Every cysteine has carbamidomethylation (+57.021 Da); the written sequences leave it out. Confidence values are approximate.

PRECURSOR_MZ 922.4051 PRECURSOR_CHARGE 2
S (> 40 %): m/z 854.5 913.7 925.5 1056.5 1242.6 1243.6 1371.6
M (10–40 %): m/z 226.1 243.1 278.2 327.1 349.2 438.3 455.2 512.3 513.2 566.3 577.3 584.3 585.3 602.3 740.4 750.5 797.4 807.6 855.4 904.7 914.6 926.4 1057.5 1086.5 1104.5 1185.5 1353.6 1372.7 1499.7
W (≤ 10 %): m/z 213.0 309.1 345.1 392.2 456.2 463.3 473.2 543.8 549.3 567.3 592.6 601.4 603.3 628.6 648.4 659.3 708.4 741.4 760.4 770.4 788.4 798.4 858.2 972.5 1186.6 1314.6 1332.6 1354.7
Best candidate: ETNKEGEMAGGPMYAMK - 99%
Modified residues: none | Calculated mass: 1842.7950 Da | Explained intensity: 82% | Bonds covered: 15 of 16 | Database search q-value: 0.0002 | Precursor neutral mass: 1842.796 Da | Residues whose order the peaks leave open: M16-K17
Ions assigned:
m/z 278.2: y2
m/z 327.1: b3-18
m/z 345.1: b3
m/z 349.2: y3
m/z 455.2: b4-18
m/z 463.3: y9^2
m/z 473.2: b4
m/z 512.3: y4
m/z 513.2: y4+i
m/z 543.8: b11-18^2
m/z 584.3: b5-18
m/z 601.4: b12^2
m/z 602.3: b5
m/z 603.3: b5+i
m/z 659.3: b6
m/z 740.4: y6
m/z 741.4: y6+i
m/z 750.5: y14^2
m/z 760.4: a7
m/z 770.4: b7-18
m/z 788.4: b7
m/z 797.4: y7
m/z 798.4: y7+i
m/z 807.6: y15^2
m/z 854.5: y8
m/z 855.4: y8+i
m/z 858.2: y16^2
m/z 913.7: parent-18^2
m/z 925.5: y9
m/z 926.4: y9+i
m/z 972.5: b9-18
m/z 1056.5: y10
m/z 1057.5: y10+i
m/z 1086.5: b11-18
m/z 1104.5: b11
m/z 1185.5: y11
m/z 1186.6: y11+i
m/z 1242.6: y12
m/z 1243.6: y12+i
m/z 1314.6: b13-18
m/z 1332.6: b13
m/z 1353.6: y13-18
m/z 1371.6: y13
m/z 1372.7: y13+i
m/z 1499.7: y14

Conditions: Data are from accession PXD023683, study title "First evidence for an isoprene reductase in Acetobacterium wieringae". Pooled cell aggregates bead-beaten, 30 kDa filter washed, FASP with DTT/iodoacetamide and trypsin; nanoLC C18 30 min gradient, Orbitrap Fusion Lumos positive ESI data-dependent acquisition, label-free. Recorded for this sample: organism: enrichment culture (Acetobacterium wieringae and Comamonas sp.); material: cells; medium: H2/bicarbonate minimal medium; treatment: isoprene; time: 10 days. Digestion of the proteins employed trypsin. Spectra were acquired by HCD fragmentation; the instrument was Orbitrap Fusion Lumos. Fragment masses are of low resolution, good to about 0.5 m/z.